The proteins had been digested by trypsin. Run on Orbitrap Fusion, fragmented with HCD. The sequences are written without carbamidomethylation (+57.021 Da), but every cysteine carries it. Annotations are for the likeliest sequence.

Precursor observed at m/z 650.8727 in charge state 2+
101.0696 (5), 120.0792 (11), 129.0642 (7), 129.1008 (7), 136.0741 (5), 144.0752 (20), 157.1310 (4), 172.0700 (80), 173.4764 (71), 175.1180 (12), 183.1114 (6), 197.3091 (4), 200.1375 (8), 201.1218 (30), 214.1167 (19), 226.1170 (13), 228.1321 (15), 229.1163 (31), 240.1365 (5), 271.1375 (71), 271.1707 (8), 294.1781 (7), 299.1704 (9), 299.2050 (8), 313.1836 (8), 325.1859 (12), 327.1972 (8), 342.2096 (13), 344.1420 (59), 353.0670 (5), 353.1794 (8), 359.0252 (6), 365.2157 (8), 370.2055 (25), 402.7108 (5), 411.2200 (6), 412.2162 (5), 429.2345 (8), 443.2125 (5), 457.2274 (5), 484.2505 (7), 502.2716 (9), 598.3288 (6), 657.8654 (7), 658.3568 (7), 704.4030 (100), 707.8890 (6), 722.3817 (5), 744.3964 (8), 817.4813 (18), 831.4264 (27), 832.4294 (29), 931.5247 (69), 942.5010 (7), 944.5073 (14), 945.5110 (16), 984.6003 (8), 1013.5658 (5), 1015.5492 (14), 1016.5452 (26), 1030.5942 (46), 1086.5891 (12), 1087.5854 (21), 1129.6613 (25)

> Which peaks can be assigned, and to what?
y1 +R (175.1180), y6 (704.4030), y7 +I (817.4813), y8 +N (931.5247), y9 +V (1030.5942), y10 +V (1129.6613), b1 +[Carbamyl]-Q (172.0700), b2 +V (271.1375), b3 +V (370.2055), b4 +N (484.2505), y9-NH3 (1013.5658), b3-NH3 (353.1794), a1 (144.0752), a3 (342.2096), NI-CO internal (200.1375), VN internal (214.1167), NI internal (228.1321), VVN internal (313.1836), NIP internal (325.1859), VNI internal (327.1972), NIPS internal (412.2162), immonium Q (101.0696), immonium F (120.0792)

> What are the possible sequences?
[Carbamyl]-QVVNIPSFVVR, 90%

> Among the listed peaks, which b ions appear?
b1, b2, b3 and b4.